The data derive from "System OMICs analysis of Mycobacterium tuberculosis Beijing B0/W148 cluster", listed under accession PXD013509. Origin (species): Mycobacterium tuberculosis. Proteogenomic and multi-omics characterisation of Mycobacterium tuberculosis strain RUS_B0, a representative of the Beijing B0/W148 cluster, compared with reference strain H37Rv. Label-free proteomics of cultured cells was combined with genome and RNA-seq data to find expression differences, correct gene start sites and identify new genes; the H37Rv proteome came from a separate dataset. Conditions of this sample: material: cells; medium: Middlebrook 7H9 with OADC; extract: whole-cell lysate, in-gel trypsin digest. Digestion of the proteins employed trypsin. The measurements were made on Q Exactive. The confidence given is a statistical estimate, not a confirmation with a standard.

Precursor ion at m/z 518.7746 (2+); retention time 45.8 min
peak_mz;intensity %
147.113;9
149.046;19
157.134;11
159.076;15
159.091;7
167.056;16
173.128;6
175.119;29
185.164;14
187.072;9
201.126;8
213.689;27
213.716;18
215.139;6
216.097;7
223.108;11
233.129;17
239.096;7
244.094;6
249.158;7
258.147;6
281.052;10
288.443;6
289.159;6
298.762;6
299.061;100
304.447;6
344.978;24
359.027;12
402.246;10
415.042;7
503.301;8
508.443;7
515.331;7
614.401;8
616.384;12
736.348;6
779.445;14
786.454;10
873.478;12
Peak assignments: 175.119 [y1]; 223.108 [a2]; 289.159 [y3]; 402.246 [y4]; 515.331 [y5]; 614.401 [y6]; 786.454 [y8]; 873.478 [y9]
Potential peptides: {"YSGDVLLGGR": 0.99}
Modifications: none | Precursor mass error: -0.3 ppm | Explained intensity: 17% | Protein's organism: Mycobacterium tuberculosis | Neutral mass: 1035.535 Da